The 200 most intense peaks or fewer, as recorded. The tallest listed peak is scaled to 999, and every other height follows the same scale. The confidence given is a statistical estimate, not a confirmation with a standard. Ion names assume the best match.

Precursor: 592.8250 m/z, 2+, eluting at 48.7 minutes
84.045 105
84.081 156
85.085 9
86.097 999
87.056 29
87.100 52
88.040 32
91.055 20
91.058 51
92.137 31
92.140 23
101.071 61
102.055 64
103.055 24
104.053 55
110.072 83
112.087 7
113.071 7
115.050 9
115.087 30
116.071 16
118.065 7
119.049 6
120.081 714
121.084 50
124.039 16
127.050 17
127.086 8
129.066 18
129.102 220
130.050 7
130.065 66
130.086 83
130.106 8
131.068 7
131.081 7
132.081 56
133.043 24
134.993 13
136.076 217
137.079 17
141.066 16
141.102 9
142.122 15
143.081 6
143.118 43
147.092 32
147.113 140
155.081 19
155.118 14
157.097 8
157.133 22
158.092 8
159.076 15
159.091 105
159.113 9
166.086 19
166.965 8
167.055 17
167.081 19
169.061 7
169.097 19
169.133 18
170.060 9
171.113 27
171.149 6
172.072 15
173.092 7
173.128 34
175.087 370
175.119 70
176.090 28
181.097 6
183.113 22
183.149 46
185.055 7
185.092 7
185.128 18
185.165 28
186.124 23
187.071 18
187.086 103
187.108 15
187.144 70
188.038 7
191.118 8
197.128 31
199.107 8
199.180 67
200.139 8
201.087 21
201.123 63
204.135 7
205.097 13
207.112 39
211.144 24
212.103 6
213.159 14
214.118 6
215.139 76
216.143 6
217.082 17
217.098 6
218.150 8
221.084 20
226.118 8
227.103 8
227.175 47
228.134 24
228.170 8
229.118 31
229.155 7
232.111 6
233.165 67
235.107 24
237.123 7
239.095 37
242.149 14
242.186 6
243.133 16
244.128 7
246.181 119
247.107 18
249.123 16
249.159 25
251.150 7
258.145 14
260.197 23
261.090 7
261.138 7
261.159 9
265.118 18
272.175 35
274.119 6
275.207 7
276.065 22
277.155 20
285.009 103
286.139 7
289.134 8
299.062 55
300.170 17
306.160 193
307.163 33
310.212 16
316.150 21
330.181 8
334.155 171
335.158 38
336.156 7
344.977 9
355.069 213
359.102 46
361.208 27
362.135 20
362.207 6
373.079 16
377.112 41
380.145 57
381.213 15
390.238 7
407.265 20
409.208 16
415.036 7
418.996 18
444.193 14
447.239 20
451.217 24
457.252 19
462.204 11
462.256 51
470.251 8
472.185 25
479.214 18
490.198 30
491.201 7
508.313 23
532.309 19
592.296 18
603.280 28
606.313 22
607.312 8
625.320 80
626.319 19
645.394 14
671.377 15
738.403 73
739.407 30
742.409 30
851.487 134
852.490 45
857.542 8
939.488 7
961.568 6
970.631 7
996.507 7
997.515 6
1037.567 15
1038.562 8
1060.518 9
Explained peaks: 147.11 y1 +K, 246.18 y2 +V, 361.21 y3 +D, 462.26 y4 +T, 625.32 y5 +Y, 738.40 y6 +I, 851.49 y7 +L, 1037.57 y8 +W, 334.16 b2 +FW, 447.24 b3 +L, 129.10 y1-H2O, 130.09 y1-NH3, 228.17 y2-H2O, 229.16 y2-NH3, 306.16 a2, 199.18 internal-LI-CO, 217.08 internal-TD, 227.18 internal-LI, 237.12 internal-YT-CO, 247.11 internal-YT-H2O, 249.16 internal-IY-CO, 265.12 internal-YT, 272.18 internal-WL-CO, 277.16 internal-IY, 300.17 internal-WL, 316.15 internal-TDV, 362.14 internal-YTD-H2O, 380.15 internal-YTD, 390.24 internal-LIY, 479.21 internal-YTDV, 84.08 immonium K-NH3, 86.10 immonium L/I, 88.04 immonium D, 120.08 immonium F, 136.08 immonium Y, 159.09 immonium W, 85.09 immonium K-NH3 isotope, 87.10 immonium L/I isotope, 121.08 immonium F isotope, 137.08 immonium Y isotope, 307.16 a2 isotope, 335.16 b2 isotope, 626.32 y5 isotope, 739.41 y6 isotope, 852.49 y7 isotope, 1038.56 y8 isotope
Candidates, best first:
  FWLIYTDVK - confident, 99%
Chemical formula: C60H85N11O14; Calculated mass: 1183.6277 Da; Error: +6.5 ppm; Matched intensity: 53%; Backbone bonds with an ion: 8 of 8; Taxon: Roseburia intestinalis; Order not fixed by the main ion series: none

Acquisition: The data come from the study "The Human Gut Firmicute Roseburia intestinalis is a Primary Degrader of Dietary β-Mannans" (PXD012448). Sample source (organism): Roseburia intestinalis L1-82. Mid-exponential cultures; bead-beating lysis, TCA precipitation, SDS-PAGE cut into five slices, in-gel tryptic digestion, C18 ZipTip desalting; nanoLC-MS/MS on Q Exactive; MaxQuant label-free quantification. Sample details: strain: L1-82; genome: PRJNA30005; medium: YCFA with 0.5% glucose; time: mid-exponential phase. Proteins were cut into peptides with trypsin. Run on Q Exactive, fragmented with HCD.